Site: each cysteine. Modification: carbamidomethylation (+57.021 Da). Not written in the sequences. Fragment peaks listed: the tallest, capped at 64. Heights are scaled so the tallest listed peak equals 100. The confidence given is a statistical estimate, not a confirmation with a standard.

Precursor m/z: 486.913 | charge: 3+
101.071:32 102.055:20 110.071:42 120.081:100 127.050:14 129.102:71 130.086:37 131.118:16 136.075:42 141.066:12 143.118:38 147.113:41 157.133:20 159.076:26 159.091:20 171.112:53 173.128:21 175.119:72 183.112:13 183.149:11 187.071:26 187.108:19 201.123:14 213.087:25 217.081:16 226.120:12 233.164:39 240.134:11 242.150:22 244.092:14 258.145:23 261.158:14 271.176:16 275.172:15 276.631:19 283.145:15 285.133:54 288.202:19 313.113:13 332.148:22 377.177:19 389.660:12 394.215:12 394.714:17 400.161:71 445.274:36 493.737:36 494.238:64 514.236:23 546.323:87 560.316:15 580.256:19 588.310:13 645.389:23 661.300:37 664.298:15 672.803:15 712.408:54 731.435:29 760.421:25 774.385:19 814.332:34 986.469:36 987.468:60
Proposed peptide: FHDPTTDVTGLQK
Conf.: 0.99
Elemental formula: C64H99N17O22 | Calculated monoisotopic mass: 1457.7151 Da | Matched intensity: 38% | Protein match: Uncharacterized protein (AXG93_1962s1030, A0A176WGH4) | Taxon: Marchantia polymorpha | Residues whose order the peaks leave open: F1-H2, P4-T6, G10-L11
Fragment matches:
immonium Q: 101.07
immonium H: 110.07
immonium F: 120.08
y1-H2O: 129.10
y1-NH3: 130.09
y1: 147.11
y2-NH3: 258.15
y2: 275.17
b2: 285.13
b3: 400.16
y4: 445.27
y5: 546.32
b5-H2O: 580.26
y6: 645.39
y7: 760.42
b7: 814.33
Likely also present: IGEGNPDIFHSDR (3+, m/z 486.23): b2 171.11, y1 175.12, y3 377.18, y4 514.24, y5 661.30, y6 774.39, y8 986.47

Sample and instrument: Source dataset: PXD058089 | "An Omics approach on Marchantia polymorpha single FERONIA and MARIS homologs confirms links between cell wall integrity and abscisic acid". Sampled organism(s): Marchantia polymorpha. Sample conditions: run type: fraction series; material: thallus with rhizoids; pooled conditions: Tak-1, Tak-2, Mpfer-1, Mpmri-1; extract: strong cation exchange fractionation; fraction: SCX fraction 8. Proteolysis was carried out with trypsin. MS2 spectra: HCD, acquired on Q Exactive Plus.